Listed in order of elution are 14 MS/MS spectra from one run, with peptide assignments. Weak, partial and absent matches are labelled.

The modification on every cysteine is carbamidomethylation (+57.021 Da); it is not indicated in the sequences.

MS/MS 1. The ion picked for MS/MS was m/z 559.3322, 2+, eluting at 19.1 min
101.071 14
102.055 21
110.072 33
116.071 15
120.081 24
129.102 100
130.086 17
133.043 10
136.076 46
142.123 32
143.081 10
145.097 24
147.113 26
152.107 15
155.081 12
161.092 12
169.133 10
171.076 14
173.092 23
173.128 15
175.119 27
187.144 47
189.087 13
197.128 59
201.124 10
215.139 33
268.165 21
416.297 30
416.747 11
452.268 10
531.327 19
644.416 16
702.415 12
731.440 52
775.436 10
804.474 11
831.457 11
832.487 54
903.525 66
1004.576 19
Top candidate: LTATSIDRLK - 99%
Precursor error: -0.4 ppm
Bond coverage: 7 of 9
From protein: Apolipoprotein L3 (APOL3, O95236)
Annotated peaks: 129.102 [y1-H2O] | 130.086 [y1-NH3] | 145.097 [TA-CO internal] | 147.113 [y1] | 155.081 [TA-H2O internal] | 161.092 [TS-CO internal] | 171.076 [TS-H2O internal] | 173.092 [TA internal] | 173.128 [SI-CO internal] | 187.144 [a2] | 189.087 [TS internal] | 197.128 [b2-H2O] | 201.124 [SI internal] | 215.139 [b2] | 268.165 [b3-H2O] | 416.297 [y3] | 416.747 [y7(2+)] | 452.268 [y8(2+)] | 531.327 [y4] | 731.440 [y6] | 832.487 [y7] | 903.525 [y8] | 1004.576 [y9]

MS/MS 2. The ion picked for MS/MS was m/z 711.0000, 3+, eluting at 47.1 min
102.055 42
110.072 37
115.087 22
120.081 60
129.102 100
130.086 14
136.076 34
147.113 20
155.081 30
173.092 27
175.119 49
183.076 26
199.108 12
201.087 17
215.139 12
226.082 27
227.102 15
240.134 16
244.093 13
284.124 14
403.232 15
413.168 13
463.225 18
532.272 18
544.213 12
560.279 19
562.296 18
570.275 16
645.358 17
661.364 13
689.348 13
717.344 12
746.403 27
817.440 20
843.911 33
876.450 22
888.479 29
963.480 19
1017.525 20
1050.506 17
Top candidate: EAENPEGEEKEAATLEVER as its M+1 isotope - 90%
Bond coverage: 10 of 18
From protein: Hepatoma-derived growth factor (HDGF, P51858)
Annotated peaks: 102.055 [a1] | 173.092 [a2] | 175.119 [y1] | 183.076 [b2-H2O] | 201.087 [b2] | 284.124 [PEG internal] | 403.232 [y3] | 413.168 [PEGE internal] | 532.272 [y4] | 645.358 [y5] | 746.403 [y6] | 817.440 [y7] | 843.911 [y15(2+)] | 888.479 [y8] | 1017.525 [y9]

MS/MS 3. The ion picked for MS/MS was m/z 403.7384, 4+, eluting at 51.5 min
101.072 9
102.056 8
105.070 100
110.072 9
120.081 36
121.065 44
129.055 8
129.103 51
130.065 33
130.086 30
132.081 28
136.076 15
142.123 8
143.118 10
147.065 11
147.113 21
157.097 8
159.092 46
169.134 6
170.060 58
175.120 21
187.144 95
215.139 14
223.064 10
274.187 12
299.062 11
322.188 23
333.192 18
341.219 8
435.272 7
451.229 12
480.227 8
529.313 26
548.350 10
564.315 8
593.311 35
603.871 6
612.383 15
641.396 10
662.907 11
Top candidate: WTTAVRPLRLPSSK - 60%
Annotated peaks: 129.103 [y1-H2O] | 130.086 [y1-NH3] | 147.113 [y1] | 159.092 [imm W] | 603.871 [y11-NH3(2+)] | 612.383 [y11(2+)] | 662.907 [y12(2+)]

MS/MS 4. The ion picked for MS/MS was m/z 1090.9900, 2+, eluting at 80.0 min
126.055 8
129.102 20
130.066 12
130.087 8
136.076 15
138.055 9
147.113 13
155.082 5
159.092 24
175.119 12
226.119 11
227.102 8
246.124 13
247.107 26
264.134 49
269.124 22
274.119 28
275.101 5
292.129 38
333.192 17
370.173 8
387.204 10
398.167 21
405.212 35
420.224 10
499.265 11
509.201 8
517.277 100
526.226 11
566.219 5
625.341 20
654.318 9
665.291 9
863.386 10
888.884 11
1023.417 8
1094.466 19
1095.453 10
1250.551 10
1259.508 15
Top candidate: QYLPGNEQGVACSGSDPSWK as its M+1 isotope - 80%; alternatively QYLPGN[Deamidated]EQGVACSGSDPSWK - 5%
From protein: Probable cytosolic iron-sulfur protein assembly protein CIAO1 (CIAO1, O76071)
Annotated peaks, assuming the first: 129.102 [y1-H2O] | 130.087 [y1-NH3] | 136.076 [imm Y] | 147.113 [y1] | 155.082 [PG internal] | 159.092 [imm W] | 264.134 [a2] | 269.124 [PGN internal] | 274.119 [b2-H2O] | 275.101 [b2-NH3] | 292.129 [b2] | 333.192 [y2] | 387.204 [b3-H2O] | 398.167 [PGNE internal] | 405.212 [b3] | 420.224 [y3] | 499.265 [y4-H2O] | 517.277 [y4] | 526.226 [PGNEQ internal] | 863.386 [y8] | 1023.417 [y9] | 1094.466 [y10] | 1250.551 [y12]

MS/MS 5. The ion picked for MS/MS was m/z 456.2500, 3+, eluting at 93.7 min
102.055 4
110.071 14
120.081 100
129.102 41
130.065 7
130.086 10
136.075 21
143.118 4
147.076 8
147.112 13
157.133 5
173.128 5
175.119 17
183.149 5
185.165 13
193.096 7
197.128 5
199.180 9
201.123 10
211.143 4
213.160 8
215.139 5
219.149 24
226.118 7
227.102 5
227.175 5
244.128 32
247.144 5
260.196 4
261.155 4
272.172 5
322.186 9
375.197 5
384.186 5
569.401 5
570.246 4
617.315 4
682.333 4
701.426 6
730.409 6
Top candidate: FVFN[Deamidated]KIEINNK - 98%
Precursor error: -0.8 ppm
Bond coverage: 5 of 10
From protein: Interleukin-1 beta (IL1B, P01584)
Annotated peaks: 102.055 [imm E] | 120.081 [imm F] | 129.102 [y1-H2O] | 130.086 [y1-NH3] | 147.112 [y1] | 219.149 [a2] | 244.128 [y2-NH3] | 247.144 [b2] | 261.155 [y2] | 375.197 [y3] | 730.409 [y6]

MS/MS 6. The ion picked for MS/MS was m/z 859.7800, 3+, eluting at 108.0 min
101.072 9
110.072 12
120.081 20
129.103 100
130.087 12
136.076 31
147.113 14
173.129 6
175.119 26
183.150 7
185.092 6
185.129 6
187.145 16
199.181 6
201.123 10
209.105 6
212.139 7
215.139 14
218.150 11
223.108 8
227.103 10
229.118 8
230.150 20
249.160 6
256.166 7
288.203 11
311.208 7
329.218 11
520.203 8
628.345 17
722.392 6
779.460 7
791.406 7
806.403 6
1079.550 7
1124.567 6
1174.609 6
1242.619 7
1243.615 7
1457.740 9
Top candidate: TKVEAFQTTISKYFSERGDAVAK as its M+1 isotope - 70%; alternatively TKVEAFQ[Deamidated]TTISKYFSERGDAVAK - 20%
Either deamidation, or the instrument picked a heavier isotope.
From protein: Proteasome activator complex subunit 2 (PSME2, Q9UL46)
Annotated peaks, assuming the first: 101.072 [imm Q] | 120.081 [imm F] | 129.103 [y1-H2O] | 130.087 [y1-NH3] | 136.076 [imm Y] | 147.113 [y1] | 201.123 [y2-NH3] | 212.139 [b2-H2O] | 218.150 [y2] | 230.150 [b2] | 311.208 [b3-H2O] | 329.218 [b3] | 1079.550 [y10] | 1124.567 [y20(2+)] | 1242.619 [y11] | 1243.615 [y11+i] | 1457.740 [y13]

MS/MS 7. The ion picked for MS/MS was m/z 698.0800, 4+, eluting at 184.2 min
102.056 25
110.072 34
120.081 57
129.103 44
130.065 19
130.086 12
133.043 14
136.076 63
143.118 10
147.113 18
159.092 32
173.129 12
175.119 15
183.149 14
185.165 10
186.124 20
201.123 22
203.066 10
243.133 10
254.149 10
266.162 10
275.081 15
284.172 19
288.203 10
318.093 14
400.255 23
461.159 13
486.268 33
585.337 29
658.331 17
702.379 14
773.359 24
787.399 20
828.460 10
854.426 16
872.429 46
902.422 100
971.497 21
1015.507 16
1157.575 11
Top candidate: SRLEVSDDLENVCNWVVDTCLHK as its M+1 isotope - 55%; alternatively SRLEVSDDLEN[Deamidated]VCNWVVDTCLHK - 20%; alternatively SRLEVSDDLENVCN[Deamidated]WVVDTCLHK - 15%
From protein: Protein phosphatase 1B (PPM1B, O75688)
Annotated peaks, assuming the first: 102.056 [imm E] | 110.072 [imm H] | 129.103 [y1-H2O] | 130.086 [y1-NH3] | 133.043 [imm C(cam)] | 147.113 [y1] | 159.092 [imm W] | 203.066 [SD internal] | 243.133 [LE internal] | 266.162 [y2-H2O] | 275.081 [CN internal] | 284.172 [y2] | 318.093 [SDD internal] | 461.159 [CNW internal] | 486.268 [b4] | 585.337 [b5] | 658.331 [y5] | 773.359 [y6] | 787.399 [b7] | 854.426 [y7-H2O] | 872.429 [y7] | 902.422 [b8] | 971.497 [y8] | 1015.507 [b9] | 1157.575 [y9]

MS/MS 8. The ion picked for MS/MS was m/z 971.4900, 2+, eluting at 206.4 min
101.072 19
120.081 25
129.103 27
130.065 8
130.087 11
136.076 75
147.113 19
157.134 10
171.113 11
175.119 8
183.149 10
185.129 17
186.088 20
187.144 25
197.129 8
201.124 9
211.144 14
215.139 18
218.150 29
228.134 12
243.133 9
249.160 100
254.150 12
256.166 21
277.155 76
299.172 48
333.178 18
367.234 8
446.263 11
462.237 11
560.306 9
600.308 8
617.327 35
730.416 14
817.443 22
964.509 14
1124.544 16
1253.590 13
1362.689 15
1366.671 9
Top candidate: IYLGQLECFSLGNLDAK as its M+1 isotope - 75%; alternatively IYLGQ[Deamidated]LECFSLGNLDAK - 15%
Either deamidation, or the instrument picked a heavier isotope.
From protein: GDP-mannose 4,6 dehydratase (GMDS, O60547)
Annotated peaks, assuming the first: 101.072 [imm Q] | 120.081 [imm F] | 129.103 [y1-H2O] | 130.087 [y1-NH3] | 136.076 [imm Y] | 147.113 [y1] | 171.113 [LG internal] | 186.088 [GQ internal] | 201.124 [y2-NH3] | 215.139 [LE-CO internal] | 218.150 [y2] | 228.134 [NL internal] | 243.133 [LE internal] | 249.160 [a2] | 277.155 [b2] | 299.172 [LGQ internal] | 333.178 [y3] | 446.263 [y4] | 462.237 [YLGQ internal] | 560.306 [y5] | 600.308 [y6-NH3] | 617.327 [y6] | 730.416 [y7] | 817.443 [b7] | 964.509 [y9] | 1124.544 [b9] | 1253.590 [y11] | 1366.671 [y12]

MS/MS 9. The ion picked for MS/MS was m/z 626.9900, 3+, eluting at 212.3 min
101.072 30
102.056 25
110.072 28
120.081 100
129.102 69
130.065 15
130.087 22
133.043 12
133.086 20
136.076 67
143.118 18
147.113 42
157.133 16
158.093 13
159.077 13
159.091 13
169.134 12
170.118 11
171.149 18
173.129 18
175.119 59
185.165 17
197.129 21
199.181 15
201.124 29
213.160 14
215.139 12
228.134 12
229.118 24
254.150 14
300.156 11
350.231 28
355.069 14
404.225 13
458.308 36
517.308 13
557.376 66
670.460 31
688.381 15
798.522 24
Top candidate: GTLCSMGM[Oxidation]VQQLVALVR - 60%; alternatively GTLCSM[Oxidation]GMVQQLVALVR - 30%
Too few site-determining ions to place the modification firmly.
From protein: Hsp70-binding protein 1 (HSPBP1, Q9NZL4)
Annotated peaks, assuming the first: 101.072 [imm Q] | 133.043 [imm C(cam)] | 158.093 [y1-NH3] | 159.077 [b2] | 175.119 [y1] | 254.150 [b3-H2O] | 458.308 [y4] | 557.376 [y5] | 670.460 [y6] | 798.522 [y7]

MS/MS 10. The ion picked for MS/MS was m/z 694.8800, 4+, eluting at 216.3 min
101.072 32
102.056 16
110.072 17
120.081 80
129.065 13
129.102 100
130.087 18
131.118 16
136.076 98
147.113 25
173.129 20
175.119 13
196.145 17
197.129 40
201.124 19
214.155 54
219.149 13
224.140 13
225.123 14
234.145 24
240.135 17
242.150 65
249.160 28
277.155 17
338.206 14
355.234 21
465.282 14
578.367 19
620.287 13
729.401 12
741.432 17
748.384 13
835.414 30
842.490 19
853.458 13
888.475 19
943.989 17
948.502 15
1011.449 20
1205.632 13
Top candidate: QLLQLYLQ[Deamidated]ALEKEGSLLSKQEESK - 75%; alternatively QLLQLYLQALEKEGSLLSKQEESK as its M+1 isotope - 15%
From protein: DNA fragmentation factor subunit alpha (DFFA, O00273)
Annotated peaks, assuming the first: 101.072 [a1] | 102.056 [imm E] | 129.102 [y1-H2O] | 130.087 [y1-NH3] | 136.076 [imm Y] | 147.113 [y1] | 173.129 [SL-CO internal] | 201.124 [SL internal] | 214.155 [a2] | 224.140 [b2-H2O] | 225.123 [b2-NH3] | 234.145 [y2] | 242.150 [b2] | 249.160 [LY-CO internal] | 277.155 [LY internal] | 338.206 [b3-NH3] | 355.234 [b3] | 465.282 [b4-H2O] | 578.367 [b5-H2O] | 620.287 [y5] | 741.432 [b6-H2O] | 748.384 [y6] | 835.414 [y7] | 888.475 [y16(2+)] | 943.989 [y17-H2O(2+)] | 948.502 [y8] | 1205.632 [y11]

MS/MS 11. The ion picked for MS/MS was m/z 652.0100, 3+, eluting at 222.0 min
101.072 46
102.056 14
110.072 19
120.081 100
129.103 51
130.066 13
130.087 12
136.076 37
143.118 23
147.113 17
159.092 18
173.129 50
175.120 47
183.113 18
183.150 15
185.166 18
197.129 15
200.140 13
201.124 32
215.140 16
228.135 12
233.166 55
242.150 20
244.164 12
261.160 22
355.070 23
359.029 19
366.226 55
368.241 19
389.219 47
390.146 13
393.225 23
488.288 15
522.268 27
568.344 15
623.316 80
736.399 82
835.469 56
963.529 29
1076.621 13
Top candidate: FIQVCTQ[Deamidated]LQVLTEAFR - 75%; alternatively FIQVCTQLQVLTEAFR as its M+1 isotope - 20%
Either deamidation, or the instrument picked a heavier isotope.
From protein: Peflin (PEF1, Q9UBV8)
Annotated peaks, assuming the first: 101.072 [imm Q] | 102.056 [imm E] | 120.081 [imm F] | 175.120 [y1] | 197.129 [LT-H2O internal] | 200.140 [QV-CO internal] | 215.140 [LT internal] | 228.135 [QV internal] | 233.166 [a2] | 242.150 [IQ internal] | 261.160 [b2] | 389.219 [b3] | 393.225 [y3] | 488.288 [b4] | 522.268 [y4] | 623.316 [y5] | 736.399 [y6] | 835.469 [y7] | 963.529 [y8] | 1076.621 [y9]

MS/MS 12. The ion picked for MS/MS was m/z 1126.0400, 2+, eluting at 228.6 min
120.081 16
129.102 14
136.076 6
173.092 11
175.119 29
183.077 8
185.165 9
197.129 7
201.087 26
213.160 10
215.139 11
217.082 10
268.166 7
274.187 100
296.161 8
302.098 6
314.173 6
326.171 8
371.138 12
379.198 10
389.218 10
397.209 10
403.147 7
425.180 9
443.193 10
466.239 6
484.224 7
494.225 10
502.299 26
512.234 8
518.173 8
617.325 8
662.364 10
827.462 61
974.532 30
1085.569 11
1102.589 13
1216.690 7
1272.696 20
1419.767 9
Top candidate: EALTDADDFGLQFPLDLDVR as its M+1 isotope - 90%
Bond coverage: 12 of 19
From protein: Phospholipid scramblase 3 (PLSCR3, Q9NRY6)
Annotated peaks: 120.081 [imm F] | 173.092 [a2] | 175.119 [y1] | 183.077 [b2-H2O] | 197.129 [LT-H2O internal] | 201.087 [b2] | 215.139 [LT internal] | 217.082 [TD internal] | 274.187 [y2] | 296.161 [b3-H2O] | 302.098 [DAD internal] | 314.173 [b3] | 326.171 [PLD internal] | 389.218 [y3] | 397.209 [b4-H2O] | 403.147 [TDAD internal] | 502.299 [y4] | 512.234 [b5-H2O] | 617.325 [y5] | 827.462 [y7] | 974.532 [y8] | 1085.569 [y9-NH3] | 1102.589 [y9] | 1272.696 [y11] | 1419.767 [y12]

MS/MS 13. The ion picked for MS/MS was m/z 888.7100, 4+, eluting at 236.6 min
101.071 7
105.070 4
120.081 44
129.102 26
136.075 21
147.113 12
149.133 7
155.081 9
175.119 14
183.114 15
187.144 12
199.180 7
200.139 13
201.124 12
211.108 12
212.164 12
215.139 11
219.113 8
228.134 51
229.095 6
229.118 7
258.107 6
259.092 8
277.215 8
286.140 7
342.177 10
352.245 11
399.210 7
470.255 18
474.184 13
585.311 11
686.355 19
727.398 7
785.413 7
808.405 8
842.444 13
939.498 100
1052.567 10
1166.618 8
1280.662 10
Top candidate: LNIGDLQVTKETIEDVEEMLNNLPGVTSVHSR as its M+1 isotope - 90%
Bond coverage: 11 of 31
From protein: 26S proteasome non-ATPase regulatory subunit 13 (PSMD13, Q9UNM6)
Annotated peaks: 101.071 [imm Q] | 155.081 [PG internal] | 175.119 [y1] | 183.114 [VT-H2O internal] | 187.144 [TI-CO internal] | 200.139 [a2] | 201.124 [VT internal] | 211.108 [b2-NH3] | 215.139 [TI internal] | 228.134 [b2] | 229.118 [DL internal] | 259.092 [EE internal] | 286.140 [IGD internal] | 342.177 [LNN internal] | 399.210 [y3] | 470.255 [y9(2+)] | 585.311 [y5] | 686.355 [y6] | 785.413 [y7] | 842.444 [y8] | 939.498 [y9] | 1052.567 [y10] | 1166.618 [y11] | 1280.662 [y12]

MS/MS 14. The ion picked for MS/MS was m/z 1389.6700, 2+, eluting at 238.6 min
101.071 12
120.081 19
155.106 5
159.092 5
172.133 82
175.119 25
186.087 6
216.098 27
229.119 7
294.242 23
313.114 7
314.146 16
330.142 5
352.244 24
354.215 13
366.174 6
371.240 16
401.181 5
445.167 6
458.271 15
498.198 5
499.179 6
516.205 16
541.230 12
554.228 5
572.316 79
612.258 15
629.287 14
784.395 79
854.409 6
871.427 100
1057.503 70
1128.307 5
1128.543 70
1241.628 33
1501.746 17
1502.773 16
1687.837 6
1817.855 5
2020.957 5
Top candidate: LDSQNAQGFEWLFLAWSPDNSPVR as its M+1 isotope - 90%
Bond coverage: 11 of 23
From protein: Twinfilin-2 (TWF2, Q6IBS0)
Annotated peaks: 101.071 [imm Q] | 120.081 [imm F] | 159.092 [imm W] | 175.119 [y1] | 186.087 [NA internal] | 216.098 [SQ internal] | 229.119 [b2] | 314.146 [QNA internal] | 330.142 [SQN internal] | 354.215 [y3-NH3] | 371.240 [y3] | 401.181 [SQNA internal] | 445.167 [DSQN internal] | 458.271 [y4] | 541.230 [b5-NH3] | 572.316 [y5] | 612.258 [b6-NH3] | 629.287 [b6] | 784.395 [y7] | 854.409 [y8-NH3] | 871.427 [y8] | 1057.503 [y9] | 1128.543 [y10] | 1241.628 [y11]

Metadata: Sample species: Homo sapiens. Conditions of this sample: material: peripheral blood mononuclear cells; treatment: inflammatory stimulation; extract: cytoplasmic protein fraction; method: Q Exactive, shotgun LC-MS/MS. The protease here was trypsin. Peptides were fragmented with HCD.